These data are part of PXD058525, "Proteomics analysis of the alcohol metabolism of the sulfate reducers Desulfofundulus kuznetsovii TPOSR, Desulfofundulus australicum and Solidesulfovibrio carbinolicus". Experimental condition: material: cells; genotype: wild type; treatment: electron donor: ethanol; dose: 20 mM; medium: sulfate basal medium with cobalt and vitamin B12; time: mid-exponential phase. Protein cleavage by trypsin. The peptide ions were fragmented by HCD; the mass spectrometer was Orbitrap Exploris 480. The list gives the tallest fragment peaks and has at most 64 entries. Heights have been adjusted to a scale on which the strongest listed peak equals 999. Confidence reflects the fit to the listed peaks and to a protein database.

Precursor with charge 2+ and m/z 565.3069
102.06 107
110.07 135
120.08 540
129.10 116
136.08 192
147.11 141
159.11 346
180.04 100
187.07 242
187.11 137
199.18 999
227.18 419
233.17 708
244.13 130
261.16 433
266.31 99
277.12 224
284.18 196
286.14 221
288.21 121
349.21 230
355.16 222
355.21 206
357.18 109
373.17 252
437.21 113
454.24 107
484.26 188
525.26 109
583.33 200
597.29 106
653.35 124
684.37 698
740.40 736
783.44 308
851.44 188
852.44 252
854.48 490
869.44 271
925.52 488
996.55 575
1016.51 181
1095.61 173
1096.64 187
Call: IFEPFFTTK, weak; LFEPFFTTK, very weak
Mass alone cannot separate the I and L versions.
Ion assignments (first sequence): 147.11 y1 +K; 349.21 y3 +TT; 740.40 y6 +PFF; 869.44 y7 +E; 1016.51 y8 +F; 261.16 b2 +IF; 129.10 y1-H2O; 851.44 y7-H2O; 233.17 a2; 102.06 E immonium; 120.08 F immonium
Probably co-isolated: ILSVGEVAAAVTVEAHK (3+), giving 227.18 b2; 284.18 y2; 355.21 y3; 484.26 y4; 583.33 y5; 684.37 y6; 783.44 y7; 854.48 y8; 925.52 y9; 996.55 y10